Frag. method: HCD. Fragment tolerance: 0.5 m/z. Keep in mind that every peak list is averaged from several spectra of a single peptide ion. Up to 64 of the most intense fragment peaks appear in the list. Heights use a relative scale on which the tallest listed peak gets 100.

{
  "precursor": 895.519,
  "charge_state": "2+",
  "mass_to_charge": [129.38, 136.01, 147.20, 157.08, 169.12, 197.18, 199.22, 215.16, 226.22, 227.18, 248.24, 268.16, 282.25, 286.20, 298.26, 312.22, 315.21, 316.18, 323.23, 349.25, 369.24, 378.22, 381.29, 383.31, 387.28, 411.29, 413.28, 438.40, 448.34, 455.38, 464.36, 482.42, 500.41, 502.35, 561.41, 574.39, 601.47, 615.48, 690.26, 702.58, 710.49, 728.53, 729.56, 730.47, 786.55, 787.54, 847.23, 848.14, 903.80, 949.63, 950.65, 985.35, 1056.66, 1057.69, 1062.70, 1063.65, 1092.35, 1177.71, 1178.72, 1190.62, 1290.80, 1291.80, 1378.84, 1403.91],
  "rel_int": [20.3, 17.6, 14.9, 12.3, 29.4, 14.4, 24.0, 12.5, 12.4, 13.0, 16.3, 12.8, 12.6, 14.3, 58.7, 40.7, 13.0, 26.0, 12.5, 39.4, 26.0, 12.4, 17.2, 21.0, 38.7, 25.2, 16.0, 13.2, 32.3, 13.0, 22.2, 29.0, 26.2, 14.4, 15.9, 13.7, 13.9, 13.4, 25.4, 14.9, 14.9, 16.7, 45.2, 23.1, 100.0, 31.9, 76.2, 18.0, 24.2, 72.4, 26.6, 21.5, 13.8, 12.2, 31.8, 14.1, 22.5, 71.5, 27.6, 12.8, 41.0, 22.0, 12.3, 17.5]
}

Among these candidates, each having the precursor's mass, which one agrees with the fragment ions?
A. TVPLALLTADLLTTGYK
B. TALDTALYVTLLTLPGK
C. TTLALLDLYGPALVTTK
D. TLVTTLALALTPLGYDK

Answer: C

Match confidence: 0.98
Fragment assignments:
mz,ion
147.20,y1 +K
248.24,y2 +T
349.25,y3 +T
448.34,y4 +V
561.41,y5 +L
729.56,y7 +PA
786.55,y8 +G
949.63,y9 +Y
1062.70,y10 +L
1177.71,y11 +D
1290.80,y12 +L
1403.91,y13 +L
702.58,y13 2+
316.18,b3 +TTL
387.28,b4 +A
500.41,b5 +L
728.53,b7 +LD
615.48,y6-NH3
298.26,b3-H2O
369.24,b4-H2O
482.42,b5-H2O
710.49,b7-H2O
136.01,immonium Y
730.47,y7 iso1
787.54,y8 iso1
950.65,y9 iso1
1063.65,y10 iso1
1178.72,y11 iso1
1291.80,y12 iso1